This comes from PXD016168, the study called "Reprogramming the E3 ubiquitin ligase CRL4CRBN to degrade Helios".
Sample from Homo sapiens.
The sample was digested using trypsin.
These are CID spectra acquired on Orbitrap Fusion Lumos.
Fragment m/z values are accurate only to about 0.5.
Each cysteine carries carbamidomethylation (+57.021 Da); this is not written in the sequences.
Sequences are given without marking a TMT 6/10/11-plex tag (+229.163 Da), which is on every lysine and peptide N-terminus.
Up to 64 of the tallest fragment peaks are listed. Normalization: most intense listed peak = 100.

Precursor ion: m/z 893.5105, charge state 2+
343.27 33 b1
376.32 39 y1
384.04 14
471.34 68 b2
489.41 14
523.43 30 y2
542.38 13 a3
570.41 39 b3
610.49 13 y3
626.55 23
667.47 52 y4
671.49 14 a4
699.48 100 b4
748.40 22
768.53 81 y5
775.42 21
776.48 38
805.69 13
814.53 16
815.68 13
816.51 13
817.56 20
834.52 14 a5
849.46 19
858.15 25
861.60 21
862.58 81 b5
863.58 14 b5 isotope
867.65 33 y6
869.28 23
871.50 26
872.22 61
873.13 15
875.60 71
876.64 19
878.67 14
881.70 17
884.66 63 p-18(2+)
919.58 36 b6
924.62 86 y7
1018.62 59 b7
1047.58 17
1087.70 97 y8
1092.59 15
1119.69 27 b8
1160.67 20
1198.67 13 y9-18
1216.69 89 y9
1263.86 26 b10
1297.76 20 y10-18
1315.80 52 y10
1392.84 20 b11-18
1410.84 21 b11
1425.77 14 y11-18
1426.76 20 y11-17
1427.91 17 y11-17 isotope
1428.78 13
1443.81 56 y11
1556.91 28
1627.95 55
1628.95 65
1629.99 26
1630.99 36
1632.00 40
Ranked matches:
  IQVEYGVTGSFK	secure
Molecular formula: C77[13C]8H134N16[15N]2O23
Mass error: -0.8 ppm
Bonds covered: 11 of 11
Taxon: Homo sapiens
Order not shown by the fragments: none